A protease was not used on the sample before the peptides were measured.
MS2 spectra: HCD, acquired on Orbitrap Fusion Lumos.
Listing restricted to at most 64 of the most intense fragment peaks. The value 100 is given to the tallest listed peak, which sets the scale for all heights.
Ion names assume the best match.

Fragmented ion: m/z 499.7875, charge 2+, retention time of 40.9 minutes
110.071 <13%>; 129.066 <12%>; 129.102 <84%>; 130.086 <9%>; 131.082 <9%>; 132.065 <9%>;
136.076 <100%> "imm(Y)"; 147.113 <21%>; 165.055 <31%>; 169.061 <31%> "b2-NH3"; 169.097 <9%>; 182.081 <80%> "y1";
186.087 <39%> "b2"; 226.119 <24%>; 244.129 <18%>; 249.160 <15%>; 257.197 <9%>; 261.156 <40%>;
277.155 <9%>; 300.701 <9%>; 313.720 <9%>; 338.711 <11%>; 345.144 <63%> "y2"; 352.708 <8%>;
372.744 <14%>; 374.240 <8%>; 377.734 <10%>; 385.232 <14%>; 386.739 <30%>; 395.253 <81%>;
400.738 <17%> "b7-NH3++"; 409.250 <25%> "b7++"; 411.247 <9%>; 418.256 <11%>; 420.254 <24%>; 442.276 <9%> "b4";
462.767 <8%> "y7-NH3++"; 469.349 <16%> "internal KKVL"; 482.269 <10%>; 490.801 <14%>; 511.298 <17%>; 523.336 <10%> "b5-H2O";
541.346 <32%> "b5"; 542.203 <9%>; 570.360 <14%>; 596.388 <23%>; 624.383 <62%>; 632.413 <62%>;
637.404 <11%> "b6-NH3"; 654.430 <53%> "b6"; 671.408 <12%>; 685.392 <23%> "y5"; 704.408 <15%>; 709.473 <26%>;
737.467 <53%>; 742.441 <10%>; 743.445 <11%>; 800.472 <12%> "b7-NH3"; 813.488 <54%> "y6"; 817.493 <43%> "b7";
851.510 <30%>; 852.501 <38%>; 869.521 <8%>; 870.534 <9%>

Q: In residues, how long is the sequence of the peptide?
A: The peptide is 8 residues long.

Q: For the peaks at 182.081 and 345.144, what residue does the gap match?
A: Gap: 163.063 | Match: tyrosine (Y) | Residue mass: 163.063

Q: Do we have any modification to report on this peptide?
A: The answer is no.

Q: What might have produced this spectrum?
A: GQKKVLYY
Certainty: very high
Also possible: none in contention

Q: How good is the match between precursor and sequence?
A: The m/z should be 499.7871 in theory, so the error is +0.8 ppm.

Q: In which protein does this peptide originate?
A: Ral GTPase-activating protein subunit beta (RALGAPB, Q86X10), residues 1247 to 1254.

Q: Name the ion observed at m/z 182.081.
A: Identity of m/z 182.081: y1 - the last residue (Y), charge 1+.